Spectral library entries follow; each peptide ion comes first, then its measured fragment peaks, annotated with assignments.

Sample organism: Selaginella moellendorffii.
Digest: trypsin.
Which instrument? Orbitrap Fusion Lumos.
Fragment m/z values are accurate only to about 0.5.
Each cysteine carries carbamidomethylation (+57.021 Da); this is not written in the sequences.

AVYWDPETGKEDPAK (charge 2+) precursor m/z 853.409
[315.3:13] "y3";
[465.3:19];
[466.4:8];
[536.7:15] "y10^2+";
[635.5:20] "b5";
[686.8:14];
[744.7:10] "y7";
[768.8:55] "y13^2+";
[769.8:8];
[770.5:10];
[818.2:22] "y14^2+";
[821.1:16];
[823.3:8];
[824.1:10];
[824.9:17];
[828.0:10];
[832.3:11];
[833.1:14];
[834.2:12];
[835.4:55];
[836.4:27];
[839.4:21];
[842.3:8];
[844.9:25] "precursor-H2O^2+";
[886.8:65];
[887.8:14];
[892.6:8];
[936.1:16];
[1071.7:100] "y10";
[1072.8:74] "y10 M+1";
[1073.8:17];
[1186.8:26] "y11";
[1187.8:29];
[1357.6:19];
[1358.6:16];
[1372.9:11] "y12";
[1373.9:11] "b12-H2O";
[1391.9:45] "b12";
[1392.9:30] "b12 M+1";
[1393.8:21]
Posterior probability: 99%

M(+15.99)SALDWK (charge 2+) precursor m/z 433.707
[227.2:9];
[235.1:4] "b2";
[289.2:5];
[306.1:4] "b3";
[312.2:7];
[333.3:47] "y2";
[334.2:9];
[370.5:4];
[379.4:8];
[392.9:4];
[402.0:52];
[403.3:6];
[405.1:4];
[409.1:4];
[412.0:6];
[413.3:5];
[415.4:10];
[416.3:14];
[417.4:4];
[418.4:4];
[419.3:6] "b4";
[422.2:5];
[423.7:6];
[424.6:100] "precursor-H2O^2+";
[425.4:56];
[427.5:6];
[448.4:4] "y3";
[516.4:9] "b5-H2O";
[517.3:5];
[534.3:52] "b5";
[535.5:10] "b5 M+1";
[561.5:10] "y4";
[563.5:4];
[632.5:8] "y5";
[633.5:7];
[638.4:11];
[639.4:28];
[640.5:10];
[719.6:5] "y6";
[720.5:4]
Posterior probability: 99%

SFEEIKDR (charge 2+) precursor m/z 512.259
[207.1:21] "a2";
[235.3:11] "b2";
[382.3:16];
[386.3:20];
[395.5:21] "y6^2+";
[417.2:8];
[418.2:38] "y3";
[460.5:8];
[469.1:19] "y7^2+";
[475.1:12];
[491.7:14];
[493.6:33];
[494.5:20];
[495.3:9];
[497.3:8];
[498.1:13];
[499.6:18];
[500.5:15];
[501.3:15];
[502.2:13];
[503.2:100] "precursor-H2O^2+";
[504.0:47];
[506.2:13];
[531.4:20] "y4";
[532.4:9] "y4 M+1";
[588.2:10];
[650.5:12];
[651.4:7];
[660.5:34] "y5";
[661.5:19] "y5 M+1";
[703.6:11];
[747.6:15];
[763.6:11];
[774.6:8];
[789.6:58] "y6";
[790.6:24] "y6 M+1";
[849.8:17] "b7";
[850.6:7] "b7 M+1";
[894.7:94];
[895.6:31]
Posterior probability: 99%

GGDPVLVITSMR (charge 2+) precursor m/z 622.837
[393.4:23] "y3";
[426.4:19] "b5";
[434.4:16];
[492.5:33];
[494.4:49] "y4";
[508.6:82] "y9^2+";
[509.6:38];
[525.4:15];
[539.4:50] "b6";
[547.6:24];
[584.6:20];
[592.2:16];
[595.8:18];
[604.6:30];
[605.4:37];
[606.2:16];
[607.5:100] "y5";
[608.5:36] "y5 M+1";
[610.4:37];
[611.4:20];
[613.3:51];
[614.1:89] "precursor-H2O^2+";
[638.5:67] "b7";
[639.6:16] "b7 M+1";
[699.1:19];
[706.6:50] "y6";
[707.5:21] "y6 M+1";
[724.8:15];
[751.6:38] "b8";
[752.5:21] "b8 M+1";
[754.7:16];
[776.6:19];
[792.8:18];
[803.0:19];
[819.7:37] "y7";
[820.8:22] "y7 M+1";
[852.7:27] "b9";
[1015.8:15] "y9";
[1017.8:53];
[1018.8:43]
Posterior probability: 99%